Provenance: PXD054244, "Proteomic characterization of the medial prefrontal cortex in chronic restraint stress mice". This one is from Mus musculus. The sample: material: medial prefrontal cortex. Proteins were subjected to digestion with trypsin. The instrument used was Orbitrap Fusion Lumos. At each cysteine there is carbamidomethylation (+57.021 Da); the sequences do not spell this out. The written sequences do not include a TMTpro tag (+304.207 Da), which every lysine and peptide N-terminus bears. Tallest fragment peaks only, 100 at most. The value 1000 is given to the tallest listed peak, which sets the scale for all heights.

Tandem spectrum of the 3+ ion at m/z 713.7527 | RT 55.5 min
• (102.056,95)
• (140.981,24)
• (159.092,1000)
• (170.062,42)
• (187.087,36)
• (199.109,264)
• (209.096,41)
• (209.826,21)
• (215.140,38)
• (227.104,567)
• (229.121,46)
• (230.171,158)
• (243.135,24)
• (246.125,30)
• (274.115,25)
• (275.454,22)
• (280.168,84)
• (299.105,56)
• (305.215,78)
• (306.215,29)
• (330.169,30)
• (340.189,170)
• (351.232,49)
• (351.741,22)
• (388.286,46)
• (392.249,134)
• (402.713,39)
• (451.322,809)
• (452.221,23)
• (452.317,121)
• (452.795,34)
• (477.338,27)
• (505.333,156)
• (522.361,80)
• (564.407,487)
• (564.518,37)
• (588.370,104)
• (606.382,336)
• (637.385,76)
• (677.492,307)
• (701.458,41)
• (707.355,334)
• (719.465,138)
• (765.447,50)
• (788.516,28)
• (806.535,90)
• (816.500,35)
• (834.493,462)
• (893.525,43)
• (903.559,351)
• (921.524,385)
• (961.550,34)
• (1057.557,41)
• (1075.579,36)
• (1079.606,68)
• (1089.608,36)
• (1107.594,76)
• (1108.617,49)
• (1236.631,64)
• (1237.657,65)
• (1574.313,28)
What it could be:
- SLTLDSWEPELLK (prob. 0.90)
PTMs: only the fixed ones; Calculated monoisotopic mass: 2138.2120 Da; Precursor mass error: +11.3 ppm; Source protein: Arf-GAP with coiled-coil, ANK repeat and PH domain-containing protein (Acap3, Q6NXL5); Protein positions: 457-469; Neutral mass: 2138.236 Da
Assigned peaks: 451.322 y1; 564.407 y2; 677.492 y3; 806.535 y4; 392.249 b1; 505.333 b2; 606.382 b3; 719.465 b4; 834.493 b5; 921.524 b6; 588.370 b3-H2O; 701.458 b4-H2O; 477.338 a2; 893.525 a6; 199.109 internal-EP-CO; 215.140 internal-LT; 227.104 internal-EP; 229.121 internal-LD; 243.135 internal-EL; 330.169 internal-TLD; 340.189 internal-PEL; 102.056 imm(E); 159.092 imm(W); 305.215 tag ion